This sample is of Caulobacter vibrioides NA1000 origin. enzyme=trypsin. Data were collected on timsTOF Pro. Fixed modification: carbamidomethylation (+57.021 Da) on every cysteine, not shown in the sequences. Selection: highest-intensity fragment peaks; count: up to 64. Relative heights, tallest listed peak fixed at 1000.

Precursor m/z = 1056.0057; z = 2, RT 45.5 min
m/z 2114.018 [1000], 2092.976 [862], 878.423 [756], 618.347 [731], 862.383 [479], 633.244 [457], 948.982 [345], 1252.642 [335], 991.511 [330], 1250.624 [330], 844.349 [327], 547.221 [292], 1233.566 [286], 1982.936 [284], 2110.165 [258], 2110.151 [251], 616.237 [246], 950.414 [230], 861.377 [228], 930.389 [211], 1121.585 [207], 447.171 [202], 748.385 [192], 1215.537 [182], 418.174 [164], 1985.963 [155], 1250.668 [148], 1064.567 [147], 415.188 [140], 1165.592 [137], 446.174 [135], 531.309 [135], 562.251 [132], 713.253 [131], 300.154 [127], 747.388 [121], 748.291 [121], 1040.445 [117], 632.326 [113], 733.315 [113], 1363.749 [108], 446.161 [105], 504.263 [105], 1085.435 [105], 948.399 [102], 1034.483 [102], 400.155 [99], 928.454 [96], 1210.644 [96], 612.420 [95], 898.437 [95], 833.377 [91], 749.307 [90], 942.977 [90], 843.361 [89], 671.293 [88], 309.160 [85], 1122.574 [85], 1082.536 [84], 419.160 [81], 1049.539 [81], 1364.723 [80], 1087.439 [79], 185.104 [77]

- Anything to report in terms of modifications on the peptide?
  No modifications to list.

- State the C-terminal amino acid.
  K, lysine.

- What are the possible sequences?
  GAMGETSNLSTAIMESLDGVK
Match confidence: 0.99
Alternatives: -

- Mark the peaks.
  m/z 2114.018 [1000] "unassigned", 2092.976 [862] "unassigned", 878.423 [756] "y8", 618.347 [731] "y6", 862.383 [479] "unassigned", 633.244 [457] "unassigned", 948.982 [345] "unassigned", 1252.642 [335] "unassigned", 991.511 [330] "y9", 1250.624 [330] "y12", 844.349 [327] "b9-NH3", 547.221 [292] "b6", 1233.566 [286] "b13", 1982.936 [284] "y19", 2110.165 [258] "unassigned", 2110.151 [251] "unassigned", 616.237 [246] "b7-H2O", 950.414 [230] "unassigned", 861.377 [228] "b9", 930.389 [211] "b10-H2O", 1121.585 [207] "unassigned", 447.171 [202] "unassigned", 748.385 [192] "unassigned", 1215.537 [182] "unassigned", 418.174 [164] "a5", 1985.963 [155] "unassigned", 1250.668 [148] "unassigned", 1064.567 [147] "unassigned", 415.188 [140] "unassigned", 1165.592 [137] "unassigned", 446.174 [135] "b5", 531.309 [135] "y5", 562.251 [132] "unassigned", 713.253 [131] "unassigned", 300.154 [127] "unassigned", 747.388 [121] "y7", 748.291 [121] "b8", 1040.445 [117] "unassigned", 632.326 [113] "unassigned", 733.315 [113] "unassigned", 1363.749 [108] "unassigned", 446.161 [105] "unassigned", 504.263 [105] "unassigned", 1085.435 [105] "unassigned", 948.399 [102] "b10", 1034.483 [102] "unassigned", 400.155 [99] "unassigned", 928.454 [96] "unassigned", 1210.644 [96] "unassigned", 612.420 [95] "unassigned", 898.437 [95] "unassigned", 833.377 [91] "a9", 749.307 [90] "unassigned", 942.977 [90] "unassigned", 843.361 [89] "b9-H2O", 671.293 [88] "unassigned", 309.160 [85] "unassigned", 1122.574 [85] "unassigned", 1082.536 [84] "unassigned", 419.160 [81] "internal MGET", 1049.539 [81] "unassigned", 1364.723 [80] "unassigned", 1087.439 [79] "unassigned", 185.104 [77] "unassigned"

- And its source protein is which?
  Phospholipid-lipopolysaccharide ABC transporter (CCNA_00307, A0A0H3C504), residues 198 to 218.

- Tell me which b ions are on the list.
  b5, b6, b8, b9, b10 and b13.